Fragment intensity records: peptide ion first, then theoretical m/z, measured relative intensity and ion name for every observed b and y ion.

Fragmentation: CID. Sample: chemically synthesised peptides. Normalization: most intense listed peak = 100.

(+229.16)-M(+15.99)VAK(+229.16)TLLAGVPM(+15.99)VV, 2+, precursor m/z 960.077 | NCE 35
377.206 2 b1
547.311 2 b3
560.311 7 y5
616.396 5 b7 2+
617.333 5 y6
651.915 15 b8 2+
680.425 9 b9 2+
686.925 3 y11 2+
688.370 5 y7
729.960 8 b10 2+
771.978 10 y13 2+
801.454 5 y8
852.004 62 b12 2+
901.538 100 b13 2+
904.569 13 b4
914.538 4 y9
1005.617 4 b5
1015.586 1 y10
1118.701 3 b6
1231.785 13 b7
1302.822 21 b8
1359.843 7 b9
1372.844 1 y11

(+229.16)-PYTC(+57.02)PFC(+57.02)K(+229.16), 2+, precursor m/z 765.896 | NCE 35
376.276 17 y1
490.286 26 b2
536.306 19 y2
591.334 31 b3
683.375 7 y3
751.365 41 b4
780.428 100 y4
848.417 2 b5
940.458 50 y5
995.486 12 b6
1041.506 43 y6
1155.516 11 b7
1204.569 10 y7

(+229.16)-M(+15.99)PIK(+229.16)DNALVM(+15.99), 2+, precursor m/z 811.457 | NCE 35
265.122 3 y2
377.206 15 b1
378.206 4 y3
449.243 2 y4
530.317 36 b5 2+
563.286 5 y5
587.342 10 b3
622.857 12 b7 2+
623.357 16 y9 2+
679.399 48 b8 2+
728.934 100 b9 2+
944.600 3 b4
1035.571 4 y7
1059.627 11 b5
1173.670 1 b6
1244.707 3 b7
1245.707 23 y9
1357.791 3 b8
1456.860 1 b9

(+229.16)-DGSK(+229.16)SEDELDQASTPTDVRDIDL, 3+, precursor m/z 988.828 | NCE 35
345.197 26 b1
423.758 4 b4 2+
653.830 22 b8 2+
710.372 4 b9 2+
845.436 9 y7
846.509 17 b4
894.437 4 y16 2+
933.541 17 b5
951.950 48 y17 2+
1043.537 100 y9
1060.523 9 b16 2+
1062.583 4 b6
1144.584 30 y10
1167.571 17 b18 2+
1177.610 17 b7
1231.616 52 y11
1245.622 9 b19 2+
1302.654 35 y12
1306.653 9 b8
1310.643 39 y22 2+
1359.677 9 b21 2+
1419.737 9 b9
1430.712 61 y13
1534.764 17 b10
1545.739 13 y14
1658.823 9 y15
1787.866 30 y16
1902.893 4 y17

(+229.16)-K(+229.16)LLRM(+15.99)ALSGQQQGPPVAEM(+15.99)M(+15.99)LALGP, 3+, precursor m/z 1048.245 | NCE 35
594.389 3 b6 2+
650.931 12 b7 2+
694.447 6 b8 2+
722.957 3 b9 2+
786.987 16 b10 2+
851.016 28 b11 2+
893.411 6 y8
915.045 47 b12 2+
943.556 78 b13 2+
964.448 6 y9
969.697 47 b4
992.082 19 b14 2+
1090.143 100 b16 2+
1125.661 34 b17 2+
1190.183 28 b18 2+
1257.622 9 y12
1263.700 19 b19 2+
1314.643 6 y13
1337.218 12 b20 2+
1393.760 22 b21 2+
1429.279 47 b22 2+
1485.821 12 b23 2+
1514.332 6 b24 2+

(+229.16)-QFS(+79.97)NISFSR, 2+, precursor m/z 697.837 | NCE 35
248.629 4 y4 2+
262.151 7 y2
358.229 26 b1
409.219 21 y3
445.692 1 y7 2+
496.251 72 y4
505.297 18 b2
519.226 2 y8 2+
609.336 21 y5
672.296 7 b3
723.378 100 y6
786.339 6 b4
890.377 12 y7
899.423 40 b5
986.455 2 b6
1037.445 11 y8
1133.523 4 b7
1220.555 5 b8

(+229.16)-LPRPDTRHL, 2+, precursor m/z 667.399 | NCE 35
269.161 4 y2
343.254 4 b1
404.748 3 b5 2+
496.275 3 y8 2+
526.310 87 y4
533.322 19 b7 2+
596.408 4 b3
601.851 26 b8 2+
641.337 2 y5
738.389 3 y6
808.488 100 b5
991.543 3 y8
1065.637 5 b7

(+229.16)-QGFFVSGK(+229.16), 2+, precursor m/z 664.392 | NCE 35
310.202 2 y4 2+
358.229 35 b1
376.276 50 y1
383.737 2 y5 2+
415.250 28 b2
433.297 31 y2
457.271 7 y6 2+
485.782 4 y7 2+
520.329 71 y3
562.319 54 b3
619.398 59 y4
709.387 57 b4
766.466 73 y5
808.456 54 b5
895.488 20 b6
913.534 29 y6
952.509 16 b7
970.556 100 y7

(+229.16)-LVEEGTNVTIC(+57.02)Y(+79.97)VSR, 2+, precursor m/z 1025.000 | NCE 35
343.254 45 b1
361.219 4 y3
442.323 46 b2
489.709 4 y7 2+
539.244 2 y8 2+
571.365 78 b3
596.265 3 y9 2+
604.249 13 y4
646.789 1 y10 2+
675.300 3 y11 2+
700.408 85 b4
739.821 3 y12 2+
757.429 22 b5
764.280 48 y5
804.342 2 y13 2+
853.876 4 y14 2+
858.477 26 b6
877.364 35 y6
972.520 72 b7
978.411 100 y7
1071.588 73 b8
1077.480 33 y8
1172.636 35 b9
1191.523 32 y9
1285.720 27 b10
1292.570 20 y10
1349.592 71 y11
1445.751 12 b11
1478.635 14 y12
1607.677 11 y13
1688.780 13 b12
1706.745 32 y14
1787.849 7 b13
1874.881 10 b14

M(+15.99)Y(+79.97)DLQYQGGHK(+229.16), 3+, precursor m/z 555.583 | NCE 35
257.171 8 y2 2+
285.682 3 y3 2+
314.192 28 y4 2+
376.276 20 y1
378.222 11 y5 2+
391.072 10 b2
459.753 100 y6 2+
506.099 16 b3
513.335 25 y2
523.783 48 y7 2+
570.356 2 y3
580.325 31 y8 2+
619.183 7 b4
627.378 15 y4
637.838 63 y9 2+
645.236 5 b10 2+
747.242 10 b5
755.436 6 y5
759.353 14 y10 2+
910.305 3 b6
1038.364 2 b7

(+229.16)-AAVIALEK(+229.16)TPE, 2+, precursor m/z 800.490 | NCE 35
301.207 5 b1
372.244 12 b2
471.313 23 b3
584.397 15 b4
627.913 39 b8 2+
655.434 16 b5
678.437 100 b9 2+
703.419 12 y4
726.963 1 b10 2+
768.518 10 b6
832.461 10 y5
897.561 11 b7
945.545 9 y6
1016.583 16 y7
1129.667 14 y8
1228.735 4 y9
1254.819 2 b8
1299.772 3 y10
1355.866 2 b9

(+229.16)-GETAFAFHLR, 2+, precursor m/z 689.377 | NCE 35
287.192 6 b1
288.203 9 y2
395.722 3 y6 2+
416.234 39 b2
425.262 11 y3
431.240 5 y7 2+
517.282 16 b3
546.285 72 y9 2+
572.330 30 y4
588.319 84 b4
602.322 34 b9 2+
643.367 31 y5
735.387 39 b5
790.436 22 y6
806.425 78 b6
861.473 23 y7
953.493 100 b7
962.521 53 y8
1090.552 33 b8
1091.563 28 y9
1203.636 28 b9